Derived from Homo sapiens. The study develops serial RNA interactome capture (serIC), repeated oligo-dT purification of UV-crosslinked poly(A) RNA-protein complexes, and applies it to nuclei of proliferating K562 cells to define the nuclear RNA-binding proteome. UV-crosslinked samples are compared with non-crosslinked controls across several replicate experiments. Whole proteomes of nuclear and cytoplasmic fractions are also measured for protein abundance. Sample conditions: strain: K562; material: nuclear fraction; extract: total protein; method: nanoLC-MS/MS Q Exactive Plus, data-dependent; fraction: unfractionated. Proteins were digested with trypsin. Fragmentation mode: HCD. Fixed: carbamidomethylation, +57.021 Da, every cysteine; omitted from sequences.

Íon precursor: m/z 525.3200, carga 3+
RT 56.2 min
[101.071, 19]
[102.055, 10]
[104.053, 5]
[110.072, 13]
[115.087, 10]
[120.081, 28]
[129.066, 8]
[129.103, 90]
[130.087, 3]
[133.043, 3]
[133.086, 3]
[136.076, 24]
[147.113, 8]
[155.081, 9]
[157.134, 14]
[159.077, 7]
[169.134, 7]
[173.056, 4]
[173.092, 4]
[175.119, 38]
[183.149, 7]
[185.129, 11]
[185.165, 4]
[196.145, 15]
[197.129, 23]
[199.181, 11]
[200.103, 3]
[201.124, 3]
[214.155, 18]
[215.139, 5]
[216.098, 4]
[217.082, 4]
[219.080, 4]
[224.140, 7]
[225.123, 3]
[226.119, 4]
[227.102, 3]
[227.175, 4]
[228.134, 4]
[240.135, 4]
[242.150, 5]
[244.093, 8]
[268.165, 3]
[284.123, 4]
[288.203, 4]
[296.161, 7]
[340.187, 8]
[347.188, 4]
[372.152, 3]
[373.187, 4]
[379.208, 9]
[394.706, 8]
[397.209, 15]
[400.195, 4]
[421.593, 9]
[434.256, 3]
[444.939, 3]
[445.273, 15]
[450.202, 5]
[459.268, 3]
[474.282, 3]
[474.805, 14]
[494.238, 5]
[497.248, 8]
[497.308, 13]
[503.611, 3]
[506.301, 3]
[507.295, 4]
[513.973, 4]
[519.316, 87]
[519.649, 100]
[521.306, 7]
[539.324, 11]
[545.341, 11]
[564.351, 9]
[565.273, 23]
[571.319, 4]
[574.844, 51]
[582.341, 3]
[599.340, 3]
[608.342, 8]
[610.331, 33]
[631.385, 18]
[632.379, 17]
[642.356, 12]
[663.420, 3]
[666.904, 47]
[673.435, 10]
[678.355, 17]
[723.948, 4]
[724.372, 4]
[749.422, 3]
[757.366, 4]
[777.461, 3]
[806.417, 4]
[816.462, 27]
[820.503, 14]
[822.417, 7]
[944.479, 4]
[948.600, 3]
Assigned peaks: y1 +R = 175.119 | y4 +ELK = 545.341 | y5 +K = 673.435 | y6 +F = 820.503 | y7 +K = 948.600 | y7(2+) = 474.805 | y8(2+) +E = 539.324 | y9(2+) +A = 574.844 | y10(2+) +L = 631.385 | y11(2+) +A = 666.904 | y11(3+) = 444.939 | b2 +QL = 242.150 | b5 +ALA = 497.308 | b2-H2O = 224.140 | b2-NH3 = 225.123 | b3-NH3 = 296.161 | b6-H2O = 608.342 | b9-H2O(2+) = 506.301 | b10-NH3(2+) = 571.319 | a1 = 101.071 | a2 = 214.155 | prec-H2O(3+) = 519.316 | prec-NH3(3+) = 519.649 | int LA-CO = 157.134 | int LA = 185.129 | imm(E) = 102.055 | imm(F) = 120.081
Interpretation: QLALAEKFKELKR
P(correct): 99%
Could also be: none
Modified residues: none
Molecular formula: C72H124N20O19
Intensity explained: 47%
Backbone bonds with an ion: 9 of 12
Protein: Ribosomal RNA processing protein 36 homolog (RRP36, Q96EU6)
Location: 219-231
Taxon: Homo sapiens